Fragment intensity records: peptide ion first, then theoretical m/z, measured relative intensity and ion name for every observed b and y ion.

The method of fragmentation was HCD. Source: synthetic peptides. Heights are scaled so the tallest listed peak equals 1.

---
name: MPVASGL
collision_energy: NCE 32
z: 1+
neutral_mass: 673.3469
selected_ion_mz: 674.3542
mz: [132.102, 189.123, 229.101, 276.155, 328.169, 347.193, 399.206, 446.261, 486.238, 543.314]
intensity: [0.03, 0.09, 0.25, 0.06, 1.00, 0.07, 0.47, 0.02, 0.15, 0.22]
annotation: ["y1", "y2", "b2", "y3", "b3", "y4", "b4", "y5", "b5", "y6"]

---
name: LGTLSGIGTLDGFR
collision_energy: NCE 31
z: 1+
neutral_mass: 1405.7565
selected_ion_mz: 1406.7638
mz: [175.119, 379.209, 529.298, 607.320, 765.389, 935.495, 1028.562]
intensity: [0.09, 1.00, 0.02, 0.02, 0.03, 0.03, 0.02]
annotation: ["y1", "y3", "b6", "y5", "y7", "y9", "b11"]

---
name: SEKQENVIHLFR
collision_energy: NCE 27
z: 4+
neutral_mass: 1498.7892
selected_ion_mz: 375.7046
mz: [175.119, 217.082, 218.139, 286.669, 301.643, 322.187, 343.211, 345.177, 358.664, 392.745, 408.198, 428.579, 435.271, 449.767, 471.593, 473.235, 514.288, 572.330, 578.317, 602.278, 685.414, 716.321, 784.483, 898.526]
intensity: [0.11, 0.14, 0.03, 0.71, 0.02, 0.31, 0.39, 0.03, 0.02, 0.19, 0.01, 0.41, 0.69, 0.14, 0.08, 0.11, 0.10, 1.00, 0.09, 0.05, 0.27, 0.03, 0.02, 0.03]
annotation: ["y1", "b2", "y3^2", "y4^2", "b5^2", "y2", "y5^2", "b3", "b6^2", "y6^2", "b7^2", "y10^3", "y3", "y7^2", "y11^3", "b4", "y8^2", "y4", "y9^2", "b5", "y5", "b6", "y6", "y7"]

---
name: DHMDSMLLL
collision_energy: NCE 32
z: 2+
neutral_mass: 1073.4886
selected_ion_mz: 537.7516
mz: [132.102, 245.186, 253.093, 384.134, 499.161, 586.193, 717.233, 830.317, 943.401]
intensity: [0.47, 0.32, 0.23, 0.18, 0.16, 0.40, 0.91, 1.00, 0.13]
annotation: ["y1", "y2", "b2", "b3", "b4", "b5", "b6", "b7", "b8"]